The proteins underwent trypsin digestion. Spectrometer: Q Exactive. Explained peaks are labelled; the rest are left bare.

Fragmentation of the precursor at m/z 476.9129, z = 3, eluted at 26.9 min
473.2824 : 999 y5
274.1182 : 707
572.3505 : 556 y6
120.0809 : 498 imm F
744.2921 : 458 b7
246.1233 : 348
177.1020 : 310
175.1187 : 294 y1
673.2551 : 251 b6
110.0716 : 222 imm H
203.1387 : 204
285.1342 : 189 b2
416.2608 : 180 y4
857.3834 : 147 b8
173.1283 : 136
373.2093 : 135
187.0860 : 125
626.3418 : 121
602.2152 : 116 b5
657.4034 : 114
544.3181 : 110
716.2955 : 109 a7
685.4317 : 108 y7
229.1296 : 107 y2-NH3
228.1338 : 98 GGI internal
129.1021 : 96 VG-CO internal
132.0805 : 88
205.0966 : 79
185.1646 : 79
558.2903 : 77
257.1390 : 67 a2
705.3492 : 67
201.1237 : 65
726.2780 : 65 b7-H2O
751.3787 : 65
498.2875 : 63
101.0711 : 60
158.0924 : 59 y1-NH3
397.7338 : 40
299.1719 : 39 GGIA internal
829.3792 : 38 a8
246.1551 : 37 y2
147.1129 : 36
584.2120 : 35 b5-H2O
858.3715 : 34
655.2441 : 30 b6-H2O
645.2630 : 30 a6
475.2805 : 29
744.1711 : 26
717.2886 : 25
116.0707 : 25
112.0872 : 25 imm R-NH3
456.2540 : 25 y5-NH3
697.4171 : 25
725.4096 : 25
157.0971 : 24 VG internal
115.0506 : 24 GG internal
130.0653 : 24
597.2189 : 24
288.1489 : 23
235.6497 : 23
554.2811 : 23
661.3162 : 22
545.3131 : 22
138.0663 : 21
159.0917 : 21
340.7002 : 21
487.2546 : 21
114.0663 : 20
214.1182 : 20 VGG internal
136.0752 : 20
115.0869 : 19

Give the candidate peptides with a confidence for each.
* HFSDDAAIVGGIAR (99%)

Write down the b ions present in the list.
b2, b5, b6, b7 and b8.

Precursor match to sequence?
The calculated m/z comes out at 476.9125, for an error of +0.8 ppm.

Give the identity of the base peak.
At m/z 473.2824 the ion is y5, which denotes the last 5 residues (GGIAR), charge 1+.

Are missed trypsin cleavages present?
None present.